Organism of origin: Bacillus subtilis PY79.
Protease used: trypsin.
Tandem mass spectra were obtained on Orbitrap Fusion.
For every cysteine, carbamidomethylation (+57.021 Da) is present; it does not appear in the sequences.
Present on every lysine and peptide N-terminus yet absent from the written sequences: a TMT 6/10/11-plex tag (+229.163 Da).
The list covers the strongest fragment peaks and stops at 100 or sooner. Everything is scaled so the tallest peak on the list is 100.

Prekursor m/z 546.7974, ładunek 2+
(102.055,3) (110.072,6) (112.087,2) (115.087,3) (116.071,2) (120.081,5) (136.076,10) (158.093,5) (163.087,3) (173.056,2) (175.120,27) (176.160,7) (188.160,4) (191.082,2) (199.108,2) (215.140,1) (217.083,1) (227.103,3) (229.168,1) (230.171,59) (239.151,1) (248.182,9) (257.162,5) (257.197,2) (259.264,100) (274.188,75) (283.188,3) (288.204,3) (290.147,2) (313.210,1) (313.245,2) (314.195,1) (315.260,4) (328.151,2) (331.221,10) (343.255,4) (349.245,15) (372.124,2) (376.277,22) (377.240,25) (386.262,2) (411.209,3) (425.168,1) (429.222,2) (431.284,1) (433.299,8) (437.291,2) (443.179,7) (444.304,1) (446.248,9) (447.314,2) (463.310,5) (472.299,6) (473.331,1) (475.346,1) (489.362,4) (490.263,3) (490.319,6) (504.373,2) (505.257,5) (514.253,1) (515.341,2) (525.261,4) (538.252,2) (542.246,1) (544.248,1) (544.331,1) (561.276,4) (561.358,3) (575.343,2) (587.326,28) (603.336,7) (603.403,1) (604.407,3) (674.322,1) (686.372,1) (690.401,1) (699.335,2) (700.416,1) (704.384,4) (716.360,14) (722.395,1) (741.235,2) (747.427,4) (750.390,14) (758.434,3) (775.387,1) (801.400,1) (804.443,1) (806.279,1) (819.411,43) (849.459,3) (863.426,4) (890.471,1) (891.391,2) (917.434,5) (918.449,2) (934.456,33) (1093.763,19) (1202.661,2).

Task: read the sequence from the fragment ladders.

Given a precursor m/z of 546.7974 and a charge of 2+, the neutral mass equals 1091.580 Da.

y series, reading in from the C-terminus, initial value water plus a proton (19.018):
y1 175.120: +156.102 = R
y2 274.188: +99.068 = V
y4 490.263: +216.075 = a gap that fits D + T, or E + S (order open)
y6 716.360: +226.097 = a gap that fits E + P (order open)
Beyond the last y ion, up to the whole peptide (MH+): 376.23 = F with the terminal +229.16

b series from the N-terminal end, starting value H+ (1.007):
b1 377.240: +376.233 = F with the terminal +229.16
b3 603.336: +226.096 = a gap that fits E + P (order open)
b4 704.384: +101.048 = T
b5 819.411: +115.027 = D
Step from the final b ion to the whole peptide (MH+ - H2O): 255.17 = a gap that fits R + V (order open)

The steps fix F{226.096}TDVR, where a mass stands for residues that they leave open.

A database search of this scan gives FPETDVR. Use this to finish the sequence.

Gap 226.096 -> PE (226.095)
The whole peptide comes to 1091.581 Da, against 1091.580 measured.

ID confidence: 0.99
Ions assigned: 274.188 is y2+ | 230.171 is intact tag | 819.411 is b5+ | 175.120 is y1+ | 377.240 is b1+ | 349.245 is a1+ | 716.360 is y6+ | 603.336 is b3+ | 443.179 is internal-PETD | 158.093 is y1-NH3+ | 257.162 is y2-NH3+ | 120.081 is imm. F | 704.384 is b4+ | 102.055 is imm. E | 490.263 is y4+ | 699.335 is y6-NH3+ | 112.087 is imm. R-NH3 | 328.151 is internal-PET | 575.343 is a3+ | 801.400 is b5-H2O+ | 542.246 is internal-PETDV | 686.372 is b4-H2O+